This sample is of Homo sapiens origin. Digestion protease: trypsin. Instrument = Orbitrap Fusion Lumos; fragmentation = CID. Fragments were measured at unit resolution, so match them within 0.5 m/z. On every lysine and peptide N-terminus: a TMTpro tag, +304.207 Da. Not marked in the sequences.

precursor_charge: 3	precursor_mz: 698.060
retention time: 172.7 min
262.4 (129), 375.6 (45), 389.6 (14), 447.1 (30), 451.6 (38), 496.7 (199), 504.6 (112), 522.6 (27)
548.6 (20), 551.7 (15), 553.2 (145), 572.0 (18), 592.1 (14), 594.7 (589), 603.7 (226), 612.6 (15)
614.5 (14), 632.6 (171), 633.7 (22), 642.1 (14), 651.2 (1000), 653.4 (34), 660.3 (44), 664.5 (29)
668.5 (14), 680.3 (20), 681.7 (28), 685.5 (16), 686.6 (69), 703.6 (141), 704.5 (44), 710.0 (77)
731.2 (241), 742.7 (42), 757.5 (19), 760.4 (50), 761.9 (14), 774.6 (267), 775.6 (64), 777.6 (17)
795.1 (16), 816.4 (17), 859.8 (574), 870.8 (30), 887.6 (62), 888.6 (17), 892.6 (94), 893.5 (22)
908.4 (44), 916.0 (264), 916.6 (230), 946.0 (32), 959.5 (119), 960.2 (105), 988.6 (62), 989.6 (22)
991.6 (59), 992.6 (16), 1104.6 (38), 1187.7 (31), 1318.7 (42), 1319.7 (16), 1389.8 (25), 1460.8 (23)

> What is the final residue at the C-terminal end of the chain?
Arginine, i.e. R.

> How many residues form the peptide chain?
Residues: 16.

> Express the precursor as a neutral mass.
2091.158 Da, the result of (m/z minus 1.00728) times 3.

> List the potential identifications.
* MDILDVLTLAAQELSR - near certain

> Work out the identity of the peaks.
262.4 is y2, 375.6 is y3, 496.7 is b6++, 504.6 is y4, 553.2 is b7++, 594.7 is b8-H2O++, 603.7 is b8++, 632.6 is y5, 633.7 is y5 isotope, 651.2 is b9-H2O++, 660.3 is b9++, 664.5 is b3, 703.6 is y6, 704.5 is y6 isotope, 731.2 is b11++, 774.6 is y7, 775.6 is y7 isotope, 859.8 is b13++, 887.6 is y8, 888.6 is y8 isotope, 892.6 is b5, 893.5 is b5 isotope, 916.0 is b14++, 959.5 is b15++, 988.6 is y9, 989.6 is y9 isotope, 991.6 is b6, 992.6 is b6 isotope, 1104.6 is b7, 1318.7 is b9, 1319.7 is b9 isotope, 1389.8 is b10, 1460.8 is b11

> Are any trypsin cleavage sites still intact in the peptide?
No site was missed.

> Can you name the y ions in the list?
y2, y3, y4, y5, y6, y7, y8 and y9.

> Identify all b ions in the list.
b3, b5, b6, b7, b8, b9, b10, b11, b13, b14 and b15.

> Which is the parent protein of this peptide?
Telomere length regulation protein TEL2 homolog (TELO2, Q9Y4R8), residues 610 to 625.